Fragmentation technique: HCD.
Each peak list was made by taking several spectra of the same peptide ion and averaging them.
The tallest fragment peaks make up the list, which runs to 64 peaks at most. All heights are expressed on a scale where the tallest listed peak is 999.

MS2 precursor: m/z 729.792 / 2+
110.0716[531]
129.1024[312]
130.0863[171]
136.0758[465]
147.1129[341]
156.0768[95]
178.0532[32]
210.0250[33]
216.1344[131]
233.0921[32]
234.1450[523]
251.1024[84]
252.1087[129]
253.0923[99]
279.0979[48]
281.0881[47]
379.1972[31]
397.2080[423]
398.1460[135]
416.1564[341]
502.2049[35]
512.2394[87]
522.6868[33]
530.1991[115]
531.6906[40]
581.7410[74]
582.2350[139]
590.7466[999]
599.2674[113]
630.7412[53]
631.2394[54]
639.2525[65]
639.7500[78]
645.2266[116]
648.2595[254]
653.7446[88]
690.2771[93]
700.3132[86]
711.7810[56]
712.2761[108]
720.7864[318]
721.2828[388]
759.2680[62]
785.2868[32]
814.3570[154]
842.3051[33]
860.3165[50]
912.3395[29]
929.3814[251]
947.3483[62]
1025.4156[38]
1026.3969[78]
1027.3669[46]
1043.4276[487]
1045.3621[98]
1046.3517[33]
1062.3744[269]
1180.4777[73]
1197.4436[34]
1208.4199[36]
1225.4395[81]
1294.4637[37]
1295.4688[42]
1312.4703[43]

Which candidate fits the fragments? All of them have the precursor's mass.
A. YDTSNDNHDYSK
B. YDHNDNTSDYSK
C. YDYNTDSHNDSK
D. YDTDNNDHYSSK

B

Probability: 99%
Annotation:
mz,ion
590.75,y10++
110.07,imm. H
234.15,y2
1043.43,y9
136.08,imm. Y
397.21,y3
721.28,prec-NH3++
416.16,b3
147.11,y1
720.79,prec-H2O++
129.10,y1-H2O
1062.37,b9
648.26,y11++
929.38,y8
130.09,y1-NH3
814.36,y7
582.24,y5-NH3
398.15,b3-H2O
216.13,y2-H2O
252.11,int HN
645.23,b5
530.20,b4
599.27,y5
253.09,int DH
512.24,y4
700.31,y6
251.10,a2
1225.44,b10
639.75,y11-NH3++
1026.40,y9-NH3
581.74,y10-H2O++
1180.48,y10
639.25,y11-H2O++
947.35,b8
759.27,b6
860.32,b7
279.10,b2
1312.47,b11
1295.47,b11-H2O iso1
531.69,b9++
1025.42,y9-H2O
1294.46,b11-H2O
1208.42,b10-NH3
502.20,a4
1197.44,a10
842.31,b7-H2O
522.69,b9-H2O++
379.20,y3-H2O